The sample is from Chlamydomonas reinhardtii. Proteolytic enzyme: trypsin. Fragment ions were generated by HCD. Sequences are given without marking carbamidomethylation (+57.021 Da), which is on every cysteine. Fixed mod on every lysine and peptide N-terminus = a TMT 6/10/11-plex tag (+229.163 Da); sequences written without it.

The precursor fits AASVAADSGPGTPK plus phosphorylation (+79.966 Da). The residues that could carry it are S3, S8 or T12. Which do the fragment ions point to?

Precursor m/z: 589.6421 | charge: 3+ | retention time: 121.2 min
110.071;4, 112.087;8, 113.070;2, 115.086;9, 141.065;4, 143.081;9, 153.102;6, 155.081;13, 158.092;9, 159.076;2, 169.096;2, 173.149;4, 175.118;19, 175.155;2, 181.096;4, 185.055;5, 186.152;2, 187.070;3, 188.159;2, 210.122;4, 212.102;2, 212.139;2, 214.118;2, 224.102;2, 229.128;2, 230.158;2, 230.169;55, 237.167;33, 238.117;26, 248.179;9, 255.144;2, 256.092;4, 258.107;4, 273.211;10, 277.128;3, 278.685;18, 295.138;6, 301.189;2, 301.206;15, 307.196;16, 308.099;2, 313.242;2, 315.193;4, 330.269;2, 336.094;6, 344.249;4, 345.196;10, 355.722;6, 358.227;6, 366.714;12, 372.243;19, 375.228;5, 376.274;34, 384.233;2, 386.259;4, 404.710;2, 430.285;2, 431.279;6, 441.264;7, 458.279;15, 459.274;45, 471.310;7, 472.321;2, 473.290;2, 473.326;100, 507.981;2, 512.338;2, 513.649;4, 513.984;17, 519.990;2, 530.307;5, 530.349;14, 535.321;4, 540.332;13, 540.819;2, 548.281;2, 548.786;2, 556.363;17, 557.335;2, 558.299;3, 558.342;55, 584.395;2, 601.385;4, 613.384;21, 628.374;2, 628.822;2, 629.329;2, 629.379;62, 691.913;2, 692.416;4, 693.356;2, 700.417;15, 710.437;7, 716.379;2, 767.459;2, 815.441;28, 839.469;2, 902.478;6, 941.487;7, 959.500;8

There is a fit between y5(2+) at 404.710, b8 at 902.478 and b9 at 959.500 and T12, and none between y5(2+) at 404.710, b8 at 902.478 and b9 at 959.500 and S8. Putting the modification on T12 matches b3 at 459.274, b4 at 558.342 and b5 at 629.379; putting it on S3 does not. Site assignment: T12 (AASVAADSGPGT(ph)PK).

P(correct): 99%
Matched peaks: 473.326 [y2], 629.379 [b5], 558.342 [b4], 230.169 [whole tag], 459.274 [b3], 376.274 [y1], 237.167 [y2(2+)], 815.441 [b7], 613.384 [y4-98], 372.243 [b2], 278.685 [y3-98(2+)], 556.363 [y3-98], 307.196 [y4-98(2+)], 301.206 [b1], 700.417 [b6], 530.349 [a4], 155.081 [internal GP], 540.332 [b4-18], 273.211 [a1], 115.086 [internal AA-28], 143.081 [internal AA], 959.500 [b9], 710.437 [y5-98], 441.264 [b3-18], 941.487 [b9-18], 336.094 [internal PGT(ph)], 355.722 [y5-98(2+)], 431.279 [a3], 902.478 [b8], 141.065 [internal AS-18], 601.385 [a5], 344.249 [a2], 258.107 [internal AAD], 187.070 [internal AD], 212.102 [internal GPG], 404.710 [y5(2+)], 767.459 [y6-98], 159.076 [internal AS], 693.356 [y4-18], 384.233 [y6-98(2+)]